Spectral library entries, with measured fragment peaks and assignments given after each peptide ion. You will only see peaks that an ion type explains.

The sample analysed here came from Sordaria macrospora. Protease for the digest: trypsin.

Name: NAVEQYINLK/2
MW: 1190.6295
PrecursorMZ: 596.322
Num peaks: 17
86.0968 360 immonium L/I
129.1021 171 y1-18
136.0758 179 immonium Y
147.1135 177 y1
158.0923 830 a2
186.0872 999 b2
268.1281 302 b3-17
285.1555 604 b3
357.2128 139 y3-17
374.2397 489 y3
487.3234 259 y4
524.2484 222 b5-18
650.3870 386 y5
778.4465 315 y6
889.4711 204 y7-18
907.4857 909 y7
1006.5572 446 y8
Confidence: 0.99